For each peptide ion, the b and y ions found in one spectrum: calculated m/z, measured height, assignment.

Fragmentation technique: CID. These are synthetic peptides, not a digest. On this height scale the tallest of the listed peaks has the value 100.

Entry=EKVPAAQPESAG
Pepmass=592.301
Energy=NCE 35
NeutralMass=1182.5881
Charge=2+
234.108:1 = y(3)
258.145:6 = b(2)
298.674:1 = b(6)++
357.213:26 = b(3)
363.151:3 = y(4)
411.229:5 = b(8)++
454.266:6 = b(4)
460.204:100 = y(5)
475.751:6 = b(9)++
519.267:17 = b(10)++
525.303:12 = b(5)
527.780:8 = y(11)++
554.785:57 = b(11)++
659.299:8 = y(7)
724.399:44 = b(7)
730.337:5 = y(8)
821.452:3 = b(8)
827.389:64 = y(9)
926.458:12 = y(10)
950.494:6 = b(9)
1037.526:4 = b(10)
1054.553:2 = y(11)

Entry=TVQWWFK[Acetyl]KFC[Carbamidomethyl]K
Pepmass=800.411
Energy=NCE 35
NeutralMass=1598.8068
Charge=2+
307.143:15 = y(2)
329.182:11 = b(3)
450.244:1 = y(6)++
454.212:41 = y(3)
509.761:3 = b(7)++
515.261:21 = b(4)
543.284:4 = y(7)++
573.808:2 = b(8)++
582.307:25 = y(4)
636.323:24 = y(8)++
647.343:6 = b(9)++
700.353:81 = y(9)++
701.341:12 = b(5)
727.358:11 = b(10)++
749.887:19 = y(10)++
752.412:36 = y(5)
848.409:6 = b(6)
899.481:82 = y(6)
1018.515:15 = b(7)
1085.560:100 = y(7)
1146.609:9 = b(8)
1271.639:63 = y(8)
1293.678:22 = b(9)
1399.698:11 = y(9)
1453.708:16 = b(10)

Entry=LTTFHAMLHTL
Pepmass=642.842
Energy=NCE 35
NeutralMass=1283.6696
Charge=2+
215.139:3 = b(2)
233.150:7 = y(2)
300.661:7 = b(5)++
370.208:9 = y(3)
411.718:4 = y(7)++
463.255:1 = b(4)
483.293:6 = y(4)
485.252:4 = y(8)++
526.771:47 = b(9)++
535.776:23 = y(9)++
577.295:100 = b(10)++
586.300:47 = y(10)++
600.314:11 = b(5)
614.333:10 = y(5)
671.351:7 = b(6)
685.370:13 = y(6)
802.392:7 = b(7)
822.429:11 = y(7)
915.476:14 = b(8)
969.497:6 = y(8)
1052.535:13 = b(9)
1070.545:4 = y(9)

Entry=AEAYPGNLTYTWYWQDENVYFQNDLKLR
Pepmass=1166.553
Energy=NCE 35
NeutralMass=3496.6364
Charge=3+
435.187:1 = b(4)
529.382:1 = y(4)
984.484:3 = y(15)++
1066.016:5 = y(16)++
1080.500:1 = b(10)
1196.642:1 = y(9)
1209.579:7 = y(18)++
1291.111:8 = y(19)++
1341.635:17 = y(20)++
1398.177:5 = y(21)++
1455.198:2 = y(22)++
1483.709:5 = y(23)++
1532.235:100 = y(24)++
1613.767:2 = y(25)++
1649.286:3 = y(26)++

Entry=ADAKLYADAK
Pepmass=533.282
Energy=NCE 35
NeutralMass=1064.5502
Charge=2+
218.150:14 = y(2)
258.108:1 = b(3)
333.177:2 = y(3)
386.203:3 = b(4)
404.214:9 = y(4)
440.250:100 = y(8)++
460.230:2 = b(9)++
497.764:7 = y(9)++
499.287:7 = b(5)
567.277:18 = y(5)
662.351:12 = b(6)
680.361:34 = y(6)
733.388:4 = b(7)
808.456:5 = y(7)
848.415:20 = b(8)
879.493:3 = y(8)
919.452:6 = b(9)

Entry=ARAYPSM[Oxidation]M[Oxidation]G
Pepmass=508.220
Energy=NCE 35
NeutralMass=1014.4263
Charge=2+
223.075:12 = y(2)
228.146:3 = b(2)
299.183:3 = b(3)
370.110:4 = y(3)
397.187:2 = b(7)++
457.142:5 = y(4)
462.246:100 = b(4)
470.704:42 = b(8)++
554.195:79 = y(5)
559.299:4 = b(5)
646.331:5 = b(6)
717.258:2 = y(6)
788.295:5 = y(7)
793.366:21 = b(7)

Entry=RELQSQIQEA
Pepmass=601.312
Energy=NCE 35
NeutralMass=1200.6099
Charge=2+
219.098:5 = y(2)
286.151:1 = b(2)
347.156:10 = y(3)
371.696:3 = b(6)++
399.235:3 = b(3)
428.238:4 = b(7)++
460.240:8 = y(4)
492.267:11 = b(8)++
527.294:13 = b(4)
556.788:100 = b(9)++
588.299:3 = y(5)
614.326:3 = b(5)
675.331:8 = y(6)
742.384:16 = b(6)
803.389:2 = y(7)
855.468:30 = b(7)
983.527:30 = b(8)

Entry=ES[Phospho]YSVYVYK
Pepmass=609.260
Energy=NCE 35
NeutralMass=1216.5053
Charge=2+
297.048:1 = b(2)
310.176:46 = y(2)
409.245:33 = y(3)
461.239:2 = y(7)++
572.308:100 = y(4)
671.376:16 = y(5)
758.408:20 = y(6)
921.472:3 = y(7)

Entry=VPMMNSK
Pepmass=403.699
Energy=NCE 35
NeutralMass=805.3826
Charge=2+
197.128:4 = b(2)
305.638:3 = y(5)++
354.164:100 = y(6)++
479.228:3 = y(4)
610.269:18 = y(5)
707.321:15 = y(6)